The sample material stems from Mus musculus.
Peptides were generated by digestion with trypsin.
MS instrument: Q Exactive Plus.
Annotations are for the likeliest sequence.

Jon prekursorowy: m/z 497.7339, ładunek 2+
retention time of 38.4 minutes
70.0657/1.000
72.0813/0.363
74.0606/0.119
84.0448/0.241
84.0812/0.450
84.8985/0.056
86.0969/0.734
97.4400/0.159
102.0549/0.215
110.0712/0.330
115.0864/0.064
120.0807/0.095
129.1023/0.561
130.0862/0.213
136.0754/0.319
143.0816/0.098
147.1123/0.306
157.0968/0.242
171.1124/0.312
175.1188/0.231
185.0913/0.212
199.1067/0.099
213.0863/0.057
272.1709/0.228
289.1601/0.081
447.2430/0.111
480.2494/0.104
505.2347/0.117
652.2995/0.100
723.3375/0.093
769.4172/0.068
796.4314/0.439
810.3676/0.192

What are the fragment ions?
y1 175.1188, y2 289.1601, y4 505.2347, y5 652.2995, y6 723.3375, y7 810.3676, b2 185.0913, a2 157.0968, immonium P 70.0657, immonium E-H2O 84.0448, immonium E 102.0549, immonium F 120.0807

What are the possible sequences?
1. SPSAFSENR, 99%

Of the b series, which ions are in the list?
b2.

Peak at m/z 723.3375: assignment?
What appears at m/z 723.3375 is y6, namely the last 6 residues (AFSENR), charge 1+.

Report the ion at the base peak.
The peak at m/z 70.0657 comes from immonium P, that is, the immonium ion of proline.

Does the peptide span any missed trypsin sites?
No.